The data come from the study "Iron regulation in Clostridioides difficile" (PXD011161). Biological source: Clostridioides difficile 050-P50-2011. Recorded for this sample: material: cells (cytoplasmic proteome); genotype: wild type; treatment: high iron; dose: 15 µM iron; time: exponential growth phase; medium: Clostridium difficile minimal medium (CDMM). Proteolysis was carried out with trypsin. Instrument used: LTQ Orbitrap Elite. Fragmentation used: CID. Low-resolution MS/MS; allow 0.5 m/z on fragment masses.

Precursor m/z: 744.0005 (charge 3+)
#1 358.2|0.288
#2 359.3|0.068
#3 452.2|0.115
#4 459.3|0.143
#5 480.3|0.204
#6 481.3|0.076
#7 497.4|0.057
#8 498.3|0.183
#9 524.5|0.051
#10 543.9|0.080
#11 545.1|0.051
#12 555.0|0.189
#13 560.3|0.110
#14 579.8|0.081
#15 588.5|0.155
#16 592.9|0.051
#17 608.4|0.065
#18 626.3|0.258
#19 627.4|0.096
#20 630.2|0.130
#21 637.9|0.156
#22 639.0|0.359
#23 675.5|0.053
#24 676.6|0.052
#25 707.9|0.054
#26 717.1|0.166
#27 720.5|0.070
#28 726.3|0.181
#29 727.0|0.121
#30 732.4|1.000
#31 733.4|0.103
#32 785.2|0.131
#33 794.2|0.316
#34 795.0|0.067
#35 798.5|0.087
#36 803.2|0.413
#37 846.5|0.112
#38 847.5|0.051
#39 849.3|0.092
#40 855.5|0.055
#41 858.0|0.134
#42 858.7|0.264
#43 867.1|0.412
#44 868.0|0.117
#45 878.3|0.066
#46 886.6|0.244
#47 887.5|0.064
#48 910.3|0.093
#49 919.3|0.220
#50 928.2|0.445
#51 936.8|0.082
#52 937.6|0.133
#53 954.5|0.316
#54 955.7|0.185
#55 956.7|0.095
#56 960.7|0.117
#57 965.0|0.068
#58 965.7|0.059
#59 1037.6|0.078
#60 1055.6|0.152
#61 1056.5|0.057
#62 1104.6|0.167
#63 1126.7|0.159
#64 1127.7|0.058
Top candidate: EGDPVQGDGVTAGSNNGDTTPNK
Probability: 0.99
Theoretical neutral mass: 2228.9782 Da | Mass error: +0.7 ppm | Bond coverage: 15 of 22 | Precursor neutral mass: 2228.980 Da
Annotation:
358.2 → y3
359.3 → y3 M+1
459.3 → y4
480.3 → b5-H2O
481.3 → b5-H2O M+1
498.3 → b5
524.5 → y10++
543.9 → y11-H2O++
555.0 → b12-H2O++
560.3 → y5
588.5 → y12++
608.4 → b6-H2O
626.3 → b6
627.4 → b6 M+1
639.0 → y13++
675.5 → y6
707.9 → y15-H2O++
717.1 → y15++
732.4 → y7
733.4 → y7 M+1
798.5 → b8
803.2 → y17++
846.5 → y8
847.5 → y8 M+1
855.5 → b9
858.0 → y18-H2O++
867.1 → y18++
886.6 → b19++
928.2 → b20-H2O++
954.5 → b10
965.0 → y20++
1037.6 → b11-H2O
1055.6 → b11
1056.5 → b11 M+1
1104.6 → y11
1126.7 → b12
1127.7 → b12 M+1